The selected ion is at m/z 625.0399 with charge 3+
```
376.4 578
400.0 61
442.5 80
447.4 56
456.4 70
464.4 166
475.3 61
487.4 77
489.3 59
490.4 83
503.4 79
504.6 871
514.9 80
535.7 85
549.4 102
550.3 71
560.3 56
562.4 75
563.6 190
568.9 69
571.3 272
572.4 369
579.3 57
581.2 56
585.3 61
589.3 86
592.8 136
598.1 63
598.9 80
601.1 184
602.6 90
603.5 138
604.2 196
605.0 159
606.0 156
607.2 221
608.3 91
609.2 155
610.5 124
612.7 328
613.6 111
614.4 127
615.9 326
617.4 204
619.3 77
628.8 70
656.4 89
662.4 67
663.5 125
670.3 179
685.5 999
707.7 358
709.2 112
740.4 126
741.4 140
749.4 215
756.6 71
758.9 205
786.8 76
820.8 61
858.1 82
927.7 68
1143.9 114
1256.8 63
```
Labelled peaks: {"y1": 376.4, "y2": 504.6, "y3": 617.4, "b2": 442.5, "b3": 571.3, "b4": 741.4, "b5 2+": 400.0, "b6 2+": 464.4, "b7 2+": 514.9, "b8 2+": 572.4, "b9": 1256.8, "b9 2+": 628.8, "b10 2+": 685.5, "b11 2+": 749.4, "b11-H2O 2+": 740.4, "parent-H2O 3+": 619.3}
Possible sequences:
#1 [TMT6plex]-LVEK[Acetyl]GETDLIQK[TMT6plex] (confidence 0.99)
Mods: a TMT 6/10/11-plex tag on the N-terminus, acetylation on K4 and a TMT 6/10/11-plex tag on K12
Elemental formula: C78[13C]8H147N17[15N]2O26
Intensity explained: 43%
Bonds covered: 10 of 11
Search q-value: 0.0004
Species: Homo sapiens
Neutral mass: 1872.098 Da
Residues the ladder does not order: L1-V2

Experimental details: Sample from Homo sapiens. Paired high grade serous ovarian cancer cell lines taken from three patients before and after acquiring platinum resistance were treated with carboplatin (8 and 24 hours) or vehicle, in biological triplicate, and profiled by multiomics to find pathways linked to resistance. These runs are the acetylome of the cell lines, multiplexed as six TMT-10plex groups, each with a pooled bridge channel. Recorded for this sample: material: cells; health: high grade serous ovarian cancer; extract: acetyl-lysine peptide enrichment (acetylome); multiplexed conditions: cell line pairs (platinum-sensitive and resistant), carboplatin 8 h, 24 h or vehicle, plus bridge channel. Proteolysis was carried out with trypsin. The instrument was Orbitrap Fusion, and the fragmentation method was CID. MS2 resolution: low (0.5 m/z tolerance).